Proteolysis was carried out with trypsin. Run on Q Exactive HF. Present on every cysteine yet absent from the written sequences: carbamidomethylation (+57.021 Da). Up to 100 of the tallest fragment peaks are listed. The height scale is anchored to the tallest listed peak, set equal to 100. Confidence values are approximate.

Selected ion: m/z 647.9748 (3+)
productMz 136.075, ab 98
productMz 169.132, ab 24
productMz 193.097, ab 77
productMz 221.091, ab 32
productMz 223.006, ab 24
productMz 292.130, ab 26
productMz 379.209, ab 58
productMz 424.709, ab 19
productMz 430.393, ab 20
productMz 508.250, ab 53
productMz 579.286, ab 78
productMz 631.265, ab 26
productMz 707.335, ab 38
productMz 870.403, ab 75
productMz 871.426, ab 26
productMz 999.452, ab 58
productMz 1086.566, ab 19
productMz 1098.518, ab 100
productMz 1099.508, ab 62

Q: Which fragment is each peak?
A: 1098.518 -> y9, 136.075 -> imm(Y), 579.286 -> y5, 193.097 -> a2, 870.403 -> y7, 999.452 -> y8, 379.209 -> y3, 508.250 -> y4, 707.335 -> y6, 221.091 -> b2, 292.130 -> b3

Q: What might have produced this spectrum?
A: GYAQNNPVVEYQAEGFR
Match probability: 0.99

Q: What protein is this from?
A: Protein translocase subunit SecA (secA, Q04J70, Streptococcus pneumoniae), residues 741 to 757.

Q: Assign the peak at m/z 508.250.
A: The annotation at m/z 508.250 is y4, which stands for the last 4 residues (EGFR), charge 1+.